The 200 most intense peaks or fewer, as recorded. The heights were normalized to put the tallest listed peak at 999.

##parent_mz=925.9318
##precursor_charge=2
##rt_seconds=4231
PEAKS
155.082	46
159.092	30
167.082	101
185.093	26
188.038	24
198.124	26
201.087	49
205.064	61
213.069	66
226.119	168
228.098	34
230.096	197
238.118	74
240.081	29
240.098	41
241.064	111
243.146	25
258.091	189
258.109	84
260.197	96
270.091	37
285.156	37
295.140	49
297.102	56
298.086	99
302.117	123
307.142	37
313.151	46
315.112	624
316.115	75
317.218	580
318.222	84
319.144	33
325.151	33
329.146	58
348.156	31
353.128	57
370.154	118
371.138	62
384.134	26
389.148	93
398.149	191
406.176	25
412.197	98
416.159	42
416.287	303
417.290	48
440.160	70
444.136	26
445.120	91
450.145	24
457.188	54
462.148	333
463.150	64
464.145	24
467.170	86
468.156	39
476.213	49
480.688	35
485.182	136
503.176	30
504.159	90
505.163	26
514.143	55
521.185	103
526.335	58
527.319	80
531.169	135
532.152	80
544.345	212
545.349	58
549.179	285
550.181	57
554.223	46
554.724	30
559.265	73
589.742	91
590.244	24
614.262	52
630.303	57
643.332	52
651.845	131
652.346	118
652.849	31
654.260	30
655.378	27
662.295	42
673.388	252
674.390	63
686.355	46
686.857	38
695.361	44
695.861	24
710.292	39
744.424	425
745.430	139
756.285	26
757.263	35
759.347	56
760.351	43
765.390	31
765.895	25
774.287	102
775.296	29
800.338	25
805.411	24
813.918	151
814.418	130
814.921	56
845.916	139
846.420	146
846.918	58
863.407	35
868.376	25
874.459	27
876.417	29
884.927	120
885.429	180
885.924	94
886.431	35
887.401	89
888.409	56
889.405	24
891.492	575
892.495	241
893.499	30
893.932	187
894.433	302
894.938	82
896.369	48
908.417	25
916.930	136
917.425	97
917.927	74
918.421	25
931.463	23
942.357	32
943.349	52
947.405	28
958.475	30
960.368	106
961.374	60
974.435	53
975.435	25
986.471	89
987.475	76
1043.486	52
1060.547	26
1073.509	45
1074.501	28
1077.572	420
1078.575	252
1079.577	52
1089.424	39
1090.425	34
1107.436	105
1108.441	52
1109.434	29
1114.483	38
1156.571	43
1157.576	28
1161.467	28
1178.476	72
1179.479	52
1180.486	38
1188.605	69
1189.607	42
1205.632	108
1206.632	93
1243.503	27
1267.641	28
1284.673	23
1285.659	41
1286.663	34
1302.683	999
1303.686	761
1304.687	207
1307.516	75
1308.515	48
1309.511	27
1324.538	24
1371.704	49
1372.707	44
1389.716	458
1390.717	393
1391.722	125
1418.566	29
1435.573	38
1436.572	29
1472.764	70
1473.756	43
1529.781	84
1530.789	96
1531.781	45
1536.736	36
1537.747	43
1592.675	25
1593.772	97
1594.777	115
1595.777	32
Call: C[+57.0215]PGM[+15.9949]SPQWFAEQVGIK
Match confidence: near certain
Formula: C82H123N21O24S2; Error: -0.0 ppm; Bond coverage: 14 of 15; Neutral mass: 1849.849 Da
Matched peaks:
260.197 → y2
317.218 → y3
416.287 → y4
544.345 → y5
673.388 → y6
744.424 → y7
891.492 → y8
1077.572 → y9
1205.632 → y10
1302.683 → y11
651.845 → y11++
1389.716 → y12
695.361 → y12++
1593.772 → y14
845.916 → y15++
258.091 → b2
315.112 → b3
462.148 → b4
549.179 → b5
774.287 → b7
960.368 → b8
1107.436 → b9
1178.476 → b10
1307.516 → b11
1435.573 → b12
527.319 → y5-NH3
655.378 → y6-H2O
874.459 → y8-NH3
1060.547 → y9-NH3
1188.605 → y10-NH3
1284.673 → y11-H2O
1285.659 → y11-NH3
643.332 → y11-NH3++
1371.704 → y12-H2O
686.355 → y12-H2O++
1529.781 → y14-CH4SO
813.918 → y15-CH4SO++
240.081 → b2-H2O
297.102 → b3-H2O
398.149 → b4-CH4SO
444.136 → b4-H2O
485.182 → b5-CH4SO
531.169 → b5-H2O
710.292 → b7-CH4SO
756.285 → b7-H2O
757.263 → b7-NH3
896.369 → b8-CH4SO
942.357 → b8-H2O
943.349 → b8-NH3
1089.424 → b9-H2O
1114.483 → b10-CH4SO
230.096 → a2
521.185 → a5
893.932 → prec-CH4SO++
916.930 → prec-H2O++
155.082 → int(PG)
167.082 → int(SP-H2O)
185.093 → int(SP)
198.124 → int(PQ-CO)
201.087 → int(AE)
205.064 → int(GM[+15.9949])
226.119 → int(PQ)
240.098 → int(EQ-H2O)
258.109 → int(EQ)
285.156 → int(QVG)
295.140 → int(SPQ-H2O)
302.117 → int(PGM[+15.9949])
313.151 → int(SPQ)
329.146 → int(AEQ)
348.156 → int(FAE)
389.148 → int(PGM[+15.9949]S)
412.197 → int(PQW)
476.213 → int(FAEQ)
559.265 → int(PQWF)
614.262 → int(PGM[+15.9949]SPQ)
630.303 → int(PQWFA)
759.347 → int(PQWFAE)
159.092 → imm W
316.115 → b3 M+1
318.222 → y3 M+1
417.290 → y4 M+1
463.150 → b4 M+1
545.349 → y5 M+1
550.181 → b5 M+1
652.346 → y11++ M+1
652.849 → y11++ M+2
674.390 → y6 M+1
686.857 → y12-H2O++ M+1
695.861 → y12++ M+1
745.430 → y7 M+1
760.351 → int(PQWFAE) M+1
775.296 → b7 M+1
814.418 → y15-CH4SO++ M+1
814.921 → y15-CH4SO++ M+2
846.420 → y15++ M+1
846.918 → y15++ M+2
892.495 → y8 M+1
893.499 → y8 M+2
894.433 → prec-CH4SO++ M+1
894.938 → prec-CH4SO++ M+2
917.425 → prec-H2O++ M+1
917.927 → prec-H2O++ M+2
918.421 → prec-H2O++ M+3
961.374 → b8 M+1
1078.575 → y9 M+1
1079.577 → y9 M+2
1090.425 → b9-H2O M+1
1108.441 → b9 M+1
1179.479 → b10 M+1
1180.486 → b10 M+2
1189.607 → y10-NH3 M+1
1206.632 → y10 M+1
1286.663 → y11-NH3 M+1
1303.686 → y11 M+1
1304.687 → y11 M+2
1308.515 → b11 M+1
1309.511 → b11 M+2
1372.707 → y12-H2O M+1
1390.717 → y12 M+1
1391.722 → y12 M+2
1436.572 → b12 M+1
1530.789 → y14-CH4SO M+1
1531.781 → y14-CH4SO M+2
1594.777 → y14 M+1
1595.777 → y14 M+2

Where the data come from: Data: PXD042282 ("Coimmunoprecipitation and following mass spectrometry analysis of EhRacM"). The sample was sourced from Entamoeba histolytica HM-1:IMSS. Sample details: strain: HM-1:IMSS; material: trophozoites; genotype: HA-EhRacM overexpression; treatment: DSP crosslinking; medium: BIS medium; extract: anti-HA co-immunoprecipitation eluate. The enzyme used for digestion was trypsin. Tandem mass spectra were obtained on Orbitrap Fusion Lumos.